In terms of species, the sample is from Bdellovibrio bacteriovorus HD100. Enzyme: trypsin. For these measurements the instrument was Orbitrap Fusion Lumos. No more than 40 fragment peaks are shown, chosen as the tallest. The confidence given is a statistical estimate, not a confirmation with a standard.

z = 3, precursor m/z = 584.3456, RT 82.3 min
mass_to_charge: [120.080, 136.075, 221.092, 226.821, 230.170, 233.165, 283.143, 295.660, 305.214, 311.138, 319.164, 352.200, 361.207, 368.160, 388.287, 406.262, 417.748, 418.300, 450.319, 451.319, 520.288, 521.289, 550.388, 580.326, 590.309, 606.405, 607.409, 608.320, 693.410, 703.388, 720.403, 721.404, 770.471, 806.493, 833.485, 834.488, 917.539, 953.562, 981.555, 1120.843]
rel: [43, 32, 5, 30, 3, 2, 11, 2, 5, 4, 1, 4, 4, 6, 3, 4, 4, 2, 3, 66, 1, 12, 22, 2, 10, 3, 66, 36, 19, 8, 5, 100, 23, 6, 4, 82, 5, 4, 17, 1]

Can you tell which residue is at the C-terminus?
Residue: lysine (K).

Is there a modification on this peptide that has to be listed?
Yes (a TMTpro tag on the N-terminus and a TMTpro tag on K10).

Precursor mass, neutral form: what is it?
From (m/z − 1.00728) × 3 we get 1750.015 Da.

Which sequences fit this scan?
(tmtpro)-TDSLLFYGVK(tmtpro)
How sure: secure
Also possible: n/a

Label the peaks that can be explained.
721.404 (b4), 834.488 (b5), 607.409 (y3), 451.319 (y1), 120.080 (imm. F), 608.320 (b3), 136.075 (imm. Y), 770.471 (y4), 550.388 (y2), 693.410 (a4), 981.555 (b6), 521.289 (b2), 283.143 (FY-CO internal), 590.309 (b3-H2O), 703.388 (b4-H2O), 806.493 (a5), 368.160 (FYG internal), 917.539 (y5), 221.092 (YG internal), 305.214 (tag ion), 953.562 (a6), 406.262 (b1), 311.138 (FY internal), 580.326 (a3)

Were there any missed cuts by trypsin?
Zero missed sites.

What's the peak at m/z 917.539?
The peak at m/z 917.539 is y5: the last 5 residues (FYGVK), charge 1+.

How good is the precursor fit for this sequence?
The deviation from the calculated m/z of 584.3460 is -0.7 ppm.

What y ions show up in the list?
y1, y2, y3, y4 and y5.